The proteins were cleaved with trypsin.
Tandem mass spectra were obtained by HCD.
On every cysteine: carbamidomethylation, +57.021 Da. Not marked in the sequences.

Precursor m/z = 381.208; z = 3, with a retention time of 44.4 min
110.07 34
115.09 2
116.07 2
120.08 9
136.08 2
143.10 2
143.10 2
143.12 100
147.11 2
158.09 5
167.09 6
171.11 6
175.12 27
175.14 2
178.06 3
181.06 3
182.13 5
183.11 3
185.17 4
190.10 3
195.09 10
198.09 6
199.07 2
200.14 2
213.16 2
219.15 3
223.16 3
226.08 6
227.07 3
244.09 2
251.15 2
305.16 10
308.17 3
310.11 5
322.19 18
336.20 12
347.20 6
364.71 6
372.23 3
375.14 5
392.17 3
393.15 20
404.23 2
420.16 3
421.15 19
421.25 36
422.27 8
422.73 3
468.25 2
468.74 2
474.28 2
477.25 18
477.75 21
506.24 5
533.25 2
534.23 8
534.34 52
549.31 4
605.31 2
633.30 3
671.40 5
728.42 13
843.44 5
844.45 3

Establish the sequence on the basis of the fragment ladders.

Precursor: m/z 381.208; charge: 3+; neutral mass: 1140.602 Da.

The y-ion series, read from the C-terminus, with a start of 19.018 (water plus a proton):
y1 175.12: +156.10 = R
y2 322.19: +147.07 = F
y3 421.25: +99.06 = V
y4 534.34: +113.09 = L/I
y5 671.40: +137.06 = H
y6 728.42: +57.02 = G
y7 843.44: +115.02 = D
Between the last y ion and the whole peptide (MH+): 298.17 = an unresolved gap

Combined: [298.17 Da]DGHLVFR. These steps give only the mass of each gap. Read L as L or I.

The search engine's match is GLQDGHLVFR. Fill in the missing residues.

298.17 = GLQ (calculated 298.164)
Calculated mass 1140.604 Da; observed 1140.602 Da.

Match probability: 99%
Interpreted peaks: 110.07: imm. H, 120.08: imm. F, 143.12: a2+, 158.09: y1-NH3+, 167.09: GH-CO internal, 171.11: b2+, 175.12: y1+, 185.17: LV-CO internal, 195.09: GH internal, 213.16: LV internal, 223.16: HL-CO internal, 244.09: QD internal, 251.15: HL internal, 305.16: y2-NH3+, 308.17: GHL internal, 310.11: DGH internal, 322.19: y2+, 336.20: y5++, 364.71: y6++, 404.23: y3-NH3+, 421.25: y3+, 477.25: y8-H2O++, 477.75: y8-NH3++, 534.34: y4+, 671.40: y5+, 728.42: y6+, 843.44: y7+